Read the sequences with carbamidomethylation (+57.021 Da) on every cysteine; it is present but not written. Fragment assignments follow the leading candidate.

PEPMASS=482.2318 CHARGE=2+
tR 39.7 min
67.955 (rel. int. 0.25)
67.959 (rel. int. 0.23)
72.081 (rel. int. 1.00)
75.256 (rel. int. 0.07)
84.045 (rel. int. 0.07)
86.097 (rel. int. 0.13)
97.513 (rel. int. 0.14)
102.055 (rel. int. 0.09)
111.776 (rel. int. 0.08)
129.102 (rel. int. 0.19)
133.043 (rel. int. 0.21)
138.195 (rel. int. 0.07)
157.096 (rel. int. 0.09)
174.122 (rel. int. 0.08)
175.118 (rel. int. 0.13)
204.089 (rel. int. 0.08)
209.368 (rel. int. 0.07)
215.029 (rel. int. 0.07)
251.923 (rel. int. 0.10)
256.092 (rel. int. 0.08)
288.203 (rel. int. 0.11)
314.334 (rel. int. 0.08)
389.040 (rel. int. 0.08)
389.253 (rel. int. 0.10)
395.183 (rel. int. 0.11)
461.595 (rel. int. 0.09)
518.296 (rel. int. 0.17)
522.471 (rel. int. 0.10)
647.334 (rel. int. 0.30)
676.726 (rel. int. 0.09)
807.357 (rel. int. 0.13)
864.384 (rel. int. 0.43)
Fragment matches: 175.118: y1 +R, 389.253: y3 +IT, 518.296: y4 +E, 647.334: y5 +E, 807.357: y6 +C, 864.384: y7 +G, 157.096: b2 +VG, 395.183: y6-18^2, 129.102: a2, 72.081: immonium V, 84.045: immonium E-18, 86.097: immonium L/I, 102.055: immonium E, 133.043: immonium C(cam)
Proposed sequence: VGCEEITR
ID confidence: firm, 99%
Modifications: only the fixed ones
Elemental formula: C38H66N12O15S
Mass error: -0.1 ppm
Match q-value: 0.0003
Residues whose order the peaks leave open: I6-T7

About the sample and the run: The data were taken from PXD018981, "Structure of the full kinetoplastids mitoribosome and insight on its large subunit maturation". Species in the dataset: Leishmania tarentolae and Trypanosoma cruzi cruzi. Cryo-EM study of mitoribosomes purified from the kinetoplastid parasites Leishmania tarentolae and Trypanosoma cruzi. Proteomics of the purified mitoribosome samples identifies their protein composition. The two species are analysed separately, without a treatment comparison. Digestion enzyme: trypsin. Which instrument? Q Exactive.